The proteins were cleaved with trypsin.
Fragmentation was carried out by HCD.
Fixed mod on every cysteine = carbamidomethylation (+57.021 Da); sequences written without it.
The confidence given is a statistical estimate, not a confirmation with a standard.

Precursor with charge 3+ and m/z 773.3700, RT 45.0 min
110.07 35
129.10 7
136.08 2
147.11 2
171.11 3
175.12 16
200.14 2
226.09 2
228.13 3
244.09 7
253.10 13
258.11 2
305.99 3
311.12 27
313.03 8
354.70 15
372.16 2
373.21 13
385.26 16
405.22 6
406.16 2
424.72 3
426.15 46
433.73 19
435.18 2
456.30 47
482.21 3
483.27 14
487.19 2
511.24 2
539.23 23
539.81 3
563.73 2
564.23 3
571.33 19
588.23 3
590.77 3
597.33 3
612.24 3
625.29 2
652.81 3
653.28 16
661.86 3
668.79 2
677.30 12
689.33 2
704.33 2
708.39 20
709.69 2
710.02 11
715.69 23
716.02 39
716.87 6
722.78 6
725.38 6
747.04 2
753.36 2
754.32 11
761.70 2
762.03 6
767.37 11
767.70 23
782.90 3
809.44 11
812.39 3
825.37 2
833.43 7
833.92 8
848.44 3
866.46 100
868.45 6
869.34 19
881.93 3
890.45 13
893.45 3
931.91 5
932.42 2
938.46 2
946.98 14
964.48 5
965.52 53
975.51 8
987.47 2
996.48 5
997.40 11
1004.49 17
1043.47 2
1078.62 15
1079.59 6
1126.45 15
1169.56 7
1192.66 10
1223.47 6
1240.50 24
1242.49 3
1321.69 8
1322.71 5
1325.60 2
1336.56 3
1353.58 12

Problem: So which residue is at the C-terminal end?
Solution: R, that is, arginine.

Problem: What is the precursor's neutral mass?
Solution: Using (m/z − 1.00728) × 3, the mass is 2317.088 Da.

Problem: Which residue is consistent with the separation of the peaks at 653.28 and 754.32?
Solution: The residue mass of threonine (T) is 101.05, which matches the gap of 101.04.

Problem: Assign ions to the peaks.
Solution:
175.12	y1
385.26	y3
456.30	y4
571.33	y5
708.39	y6
354.70	y6^2
809.44	y7
405.22	y7^2
866.46	y8
433.73	y8^2
965.52	y9
483.27	y9^2
1078.62	y10
539.81	y10^2
1192.66	y11
1321.69	y12
725.38	y13^2
782.90	y14^2
833.43	y15^2
890.45	y16^2
946.98	y17^2
1004.49	y18^2
715.69	y19^3
311.12	b2
426.15	b3
539.23	b4
653.28	b5
754.32	b6
869.34	b7
435.18	b7^2
997.40	b8
1126.45	b9
563.73	b9^2
1240.50	b10
1353.58	b11
677.30	b11^2
931.91	b16^2
848.44	y8-H2O
424.72	y8-H2O^2
716.87	y13-NH3^2
881.93	y16-NH3^2
938.46	y17-NH3^2
1223.47	b10-NH3
612.24	b10-NH3^2
1336.56	b11-NH3
668.79	b11-NH3^2
511.24	a4
625.29	a5
767.37	precursor-H2O^3
767.70	precursor-NH3^3
200.14	LN-CO internal
228.13	LN internal
244.09	DQ internal
253.10	HD internal
258.11	QE internal
110.07	immonium H
564.23	b9^2 13C
716.02	y19^3 13C

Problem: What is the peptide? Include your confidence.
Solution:
1) (ac)-MHDLNTDQENLVGTHDAPIR	near certain, 99%